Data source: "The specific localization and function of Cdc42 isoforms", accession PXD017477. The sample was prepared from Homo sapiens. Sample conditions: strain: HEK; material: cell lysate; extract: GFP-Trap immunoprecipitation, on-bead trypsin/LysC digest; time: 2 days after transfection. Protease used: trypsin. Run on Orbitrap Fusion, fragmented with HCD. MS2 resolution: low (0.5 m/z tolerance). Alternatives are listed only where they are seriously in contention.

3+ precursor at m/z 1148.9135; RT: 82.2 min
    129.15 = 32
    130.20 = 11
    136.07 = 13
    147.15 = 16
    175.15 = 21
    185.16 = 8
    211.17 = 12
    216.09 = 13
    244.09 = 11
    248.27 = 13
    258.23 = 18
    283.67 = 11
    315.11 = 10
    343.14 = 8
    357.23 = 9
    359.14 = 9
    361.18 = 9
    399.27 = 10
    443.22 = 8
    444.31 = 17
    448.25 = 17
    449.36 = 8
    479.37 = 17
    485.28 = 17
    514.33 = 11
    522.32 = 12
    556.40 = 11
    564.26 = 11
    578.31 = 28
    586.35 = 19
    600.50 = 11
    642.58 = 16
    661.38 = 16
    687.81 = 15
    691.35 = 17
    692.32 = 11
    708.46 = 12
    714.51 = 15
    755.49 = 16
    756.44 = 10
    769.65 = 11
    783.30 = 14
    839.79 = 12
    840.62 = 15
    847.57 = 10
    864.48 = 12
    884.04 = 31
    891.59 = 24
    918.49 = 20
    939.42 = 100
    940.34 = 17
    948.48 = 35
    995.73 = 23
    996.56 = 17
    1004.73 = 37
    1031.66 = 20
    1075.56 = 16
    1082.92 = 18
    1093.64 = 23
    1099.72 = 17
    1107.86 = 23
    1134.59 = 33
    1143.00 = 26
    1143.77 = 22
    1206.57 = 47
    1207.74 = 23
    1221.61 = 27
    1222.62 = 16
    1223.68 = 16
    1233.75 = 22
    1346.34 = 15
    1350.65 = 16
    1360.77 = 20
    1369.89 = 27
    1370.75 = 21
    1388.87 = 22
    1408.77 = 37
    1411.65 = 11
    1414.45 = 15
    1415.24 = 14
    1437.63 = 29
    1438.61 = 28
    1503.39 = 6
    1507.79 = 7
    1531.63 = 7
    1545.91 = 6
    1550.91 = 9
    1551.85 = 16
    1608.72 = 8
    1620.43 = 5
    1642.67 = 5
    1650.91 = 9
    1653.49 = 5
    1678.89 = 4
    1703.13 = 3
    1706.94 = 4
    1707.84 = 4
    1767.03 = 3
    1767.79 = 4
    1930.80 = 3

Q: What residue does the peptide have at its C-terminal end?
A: That is lysine (K).

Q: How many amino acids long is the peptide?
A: Residue count: 30.

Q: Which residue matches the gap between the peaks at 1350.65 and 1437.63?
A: The two peaks differ by 86.98; this matches serine (S), residue mass 87.03.

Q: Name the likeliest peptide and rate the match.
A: TTSNTLHYIHIEQLDKISESPSEIMESLTK 99%

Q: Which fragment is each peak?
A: 129.15 y1-H2O | 136.07 imm Y | 147.15 y1 | 175.15 a2 | 185.16 b2-H2O | 248.27 y2 | 361.18 y3 | 448.25 y4 | 691.35 y6-NH3 | 708.46 y6 | 755.49 b7 | 839.79 y15++ | 884.04 b15++ | 918.49 b8 | 939.42 b16-H2O++ or b16-NH3++ | 948.48 b16++ | 995.73 b17-H2O++ | 1004.73 b17++ | 1031.66 b9 | 1082.92 y19++ | 1134.59 y10 | 1143.00 precursor-H2O+++ | 1221.61 y11 | 1222.62 y11 isotope | 1350.65 y12 | 1414.45 y24++ | 1437.63 y13 | 1438.61 y13 isotope | 1550.91 y14 | 1678.89 y15 | 1767.03 b15